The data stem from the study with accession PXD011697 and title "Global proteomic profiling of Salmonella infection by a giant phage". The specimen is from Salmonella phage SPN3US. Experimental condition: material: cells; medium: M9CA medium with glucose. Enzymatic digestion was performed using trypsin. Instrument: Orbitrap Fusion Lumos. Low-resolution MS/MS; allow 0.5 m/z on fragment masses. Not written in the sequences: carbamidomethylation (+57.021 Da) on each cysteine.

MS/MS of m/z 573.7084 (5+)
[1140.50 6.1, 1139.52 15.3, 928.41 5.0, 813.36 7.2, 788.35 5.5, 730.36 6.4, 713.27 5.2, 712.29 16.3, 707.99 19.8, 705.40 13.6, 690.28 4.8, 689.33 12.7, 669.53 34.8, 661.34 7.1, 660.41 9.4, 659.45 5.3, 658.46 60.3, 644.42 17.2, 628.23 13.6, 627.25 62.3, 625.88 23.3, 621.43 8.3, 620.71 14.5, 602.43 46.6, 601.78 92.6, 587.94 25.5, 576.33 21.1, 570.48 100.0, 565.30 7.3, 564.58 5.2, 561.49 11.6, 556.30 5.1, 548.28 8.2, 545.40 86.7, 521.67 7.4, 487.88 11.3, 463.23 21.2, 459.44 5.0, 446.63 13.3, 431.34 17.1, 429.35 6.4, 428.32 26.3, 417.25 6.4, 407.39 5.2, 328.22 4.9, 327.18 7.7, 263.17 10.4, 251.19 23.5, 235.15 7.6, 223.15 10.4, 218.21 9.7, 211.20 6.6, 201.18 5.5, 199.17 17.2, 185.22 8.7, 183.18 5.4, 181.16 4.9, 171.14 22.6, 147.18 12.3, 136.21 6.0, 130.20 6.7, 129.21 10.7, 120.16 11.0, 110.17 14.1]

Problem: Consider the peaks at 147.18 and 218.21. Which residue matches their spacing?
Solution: The residue matching the gap of 71.03 is alanine (A), residue mass 71.04.

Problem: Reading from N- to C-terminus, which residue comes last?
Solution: Lysine (K).

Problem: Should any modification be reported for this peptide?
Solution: None to report.

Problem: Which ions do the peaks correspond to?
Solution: 601.78 is b10++; 545.40 is b9++; 627.25 is b5+; 658.46 is b11++; 669.53 is y12++; 428.32 is y4+; 251.19 is b2+; 576.33 is b15+++; 707.99 is b12++; 431.34 is b7++; 712.29 is y6+; 1139.52 is y10+; 620.71 is y11++; 628.23 is b5+ 13C; 446.63 is y12+++; 147.18 is y1+; 487.88 is b8++; 120.16 is imm F; 129.21 is y1-H2O+; 223.15 is a2+; 218.21 is y2+; 660.41 is y12-H2O++; 521.67 is y9++; 429.35 is y4+ 13C; 1140.50 is y10+ 13C; 201.18 is y2-NH3+; 713.27 is y6+ 13C; 407.39 is y7++; 928.41 is y8+

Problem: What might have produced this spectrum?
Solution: HLFNDPHIDLIVIPTPNDTHFPLAK
How sure: secure, 99%

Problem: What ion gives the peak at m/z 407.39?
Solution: That peak, m/z 407.39, is y7++: the last 7 residues (THFPLAK), charge 2+.

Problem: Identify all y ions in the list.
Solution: y1, y2, y4, y6, y7, y8, y9, y10, y11 and y12.

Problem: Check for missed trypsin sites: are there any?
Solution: Zero.